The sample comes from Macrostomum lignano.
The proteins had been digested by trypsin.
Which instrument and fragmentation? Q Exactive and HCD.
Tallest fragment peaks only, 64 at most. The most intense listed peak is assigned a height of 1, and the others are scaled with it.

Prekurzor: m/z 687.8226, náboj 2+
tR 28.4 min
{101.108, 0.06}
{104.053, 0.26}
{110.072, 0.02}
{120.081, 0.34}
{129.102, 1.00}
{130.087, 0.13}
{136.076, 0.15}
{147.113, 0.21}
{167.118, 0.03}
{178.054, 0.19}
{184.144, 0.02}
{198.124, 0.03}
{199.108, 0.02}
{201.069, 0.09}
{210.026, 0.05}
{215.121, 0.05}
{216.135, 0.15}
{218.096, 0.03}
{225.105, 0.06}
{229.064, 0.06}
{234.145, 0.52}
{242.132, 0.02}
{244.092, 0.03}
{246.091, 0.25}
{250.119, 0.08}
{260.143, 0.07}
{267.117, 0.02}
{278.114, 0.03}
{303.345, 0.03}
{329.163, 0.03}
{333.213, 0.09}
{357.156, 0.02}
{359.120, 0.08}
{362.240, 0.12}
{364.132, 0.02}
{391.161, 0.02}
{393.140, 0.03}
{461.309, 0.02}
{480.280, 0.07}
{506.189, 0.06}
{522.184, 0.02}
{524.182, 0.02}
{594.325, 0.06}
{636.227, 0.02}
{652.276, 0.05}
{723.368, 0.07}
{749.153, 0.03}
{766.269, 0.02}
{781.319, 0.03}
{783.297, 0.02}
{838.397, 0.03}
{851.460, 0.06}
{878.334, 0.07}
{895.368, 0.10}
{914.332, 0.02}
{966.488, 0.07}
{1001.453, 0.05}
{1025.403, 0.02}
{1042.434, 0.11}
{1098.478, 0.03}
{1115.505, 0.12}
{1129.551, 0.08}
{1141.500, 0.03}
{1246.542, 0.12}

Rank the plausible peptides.
1) KMNYDENFVSK 99%

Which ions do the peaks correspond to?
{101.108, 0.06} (a_1)
{104.053, 0.26} (imm M)
{110.072, 0.02} (n/a)
{120.081, 0.34} (imm F)
{129.102, 1.00} (y_1-H2O)
{130.087, 0.13} (y_1-NH3)
{136.076, 0.15} (imm Y)
{147.113, 0.21} (y_1)
{167.118, 0.03} (n/a)
{178.054, 0.19} (n/a)
{184.144, 0.02} (n/a)
{198.124, 0.03} (n/a)
{199.108, 0.02} (n/a)
{201.069, 0.09} (n/a)
{210.026, 0.05} (n/a)
{215.121, 0.05} (n/a)
{216.135, 0.15} (y_2-H2O)
{218.096, 0.03} (int. MN-CO)
{225.105, 0.06} (n/a)
{229.064, 0.06} (n/a)
{234.145, 0.52} (y_2)
{242.132, 0.02} (b_2-H2O)
{244.092, 0.03} (int. EN)
{246.091, 0.25} (int. MN)
{250.119, 0.08} (int. NY-CO)
{260.143, 0.07} (b_2)
{267.117, 0.02} (n/a)
{278.114, 0.03} (int. NY)
{303.345, 0.03} (n/a)
{329.163, 0.03} (n/a)
{333.213, 0.09} (y_3)
{357.156, 0.02} (b_3-NH3)
{359.120, 0.08} (int. DEN)
{362.240, 0.12} (n/a)
{364.132, 0.02} (n/a)
{391.161, 0.02} (b_6^2)
{393.140, 0.03} (int. NYD)
{461.309, 0.02} (n/a)
{480.280, 0.07} (y_4)
{506.189, 0.06} (int. DENF)
{522.184, 0.02} (int. NYDE)
{524.182, 0.02} (int. MNYD)
{594.325, 0.06} (y_5)
{636.227, 0.02} (n/a)
{652.276, 0.05} (b_5)
{723.368, 0.07} (y_6)
{749.153, 0.03} (n/a)
{766.269, 0.02} (n/a)
{781.319, 0.03} (b_6)
{783.297, 0.02} (n/a)
{838.397, 0.03} (y_7)
{851.460, 0.06} (n/a)
{878.334, 0.07} (b_7-NH3)
{895.368, 0.10} (b_7)
{914.332, 0.02} (n/a)
{966.488, 0.07} (n/a)
{1001.453, 0.05} (y_8)
{1025.403, 0.02} (b_8-NH3)
{1042.434, 0.11} (b_8)
{1098.478, 0.03} (y_9-NH3)
{1115.505, 0.12} (y_9)
{1129.551, 0.08} (n/a)
{1141.500, 0.03} (b_9)
{1246.542, 0.12} (y_10)

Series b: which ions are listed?
b2, b5, b6, b7, b8 and b9.

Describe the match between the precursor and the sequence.
The theoretical m/z is 687.8216, which gives an error of +1.5 ppm.